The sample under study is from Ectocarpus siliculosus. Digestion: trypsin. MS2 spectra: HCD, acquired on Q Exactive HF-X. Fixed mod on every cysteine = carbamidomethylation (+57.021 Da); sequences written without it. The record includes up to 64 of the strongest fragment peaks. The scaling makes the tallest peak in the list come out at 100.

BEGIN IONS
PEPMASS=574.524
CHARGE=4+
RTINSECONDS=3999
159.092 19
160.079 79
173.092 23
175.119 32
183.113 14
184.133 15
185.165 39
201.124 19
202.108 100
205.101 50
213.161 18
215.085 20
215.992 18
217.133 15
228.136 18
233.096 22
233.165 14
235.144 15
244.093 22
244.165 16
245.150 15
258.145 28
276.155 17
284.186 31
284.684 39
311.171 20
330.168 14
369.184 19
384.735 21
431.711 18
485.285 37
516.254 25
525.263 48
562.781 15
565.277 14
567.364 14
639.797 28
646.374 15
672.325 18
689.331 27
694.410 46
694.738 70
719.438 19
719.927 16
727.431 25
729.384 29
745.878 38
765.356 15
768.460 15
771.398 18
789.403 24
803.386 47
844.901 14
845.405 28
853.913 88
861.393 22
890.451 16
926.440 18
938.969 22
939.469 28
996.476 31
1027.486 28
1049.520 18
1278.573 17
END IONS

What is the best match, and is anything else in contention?
MTADGLTDLVNHTTMFRDEK - almost certain, 99%

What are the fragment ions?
{"853.913": "y14++", "205.101": "a2+", "803.386": "y13++", "745.878": "y12++", "996.476": "y17++", "1027.486": "y8+", "939.469": "y16++ M+1", "258.145": "y2-H2O+", "639.797": "y10++", "845.405": "y14-NH3++", "689.331": "y11++", "244.093": "ADG internal", "233.096": "b2+", "938.969": "y16++", "215.085": "b2-H2O+", "926.440": "y7+", "276.155": "y2+", "330.168": "LTD internal", "844.901": "y14-H2O++"}

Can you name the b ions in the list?
b2.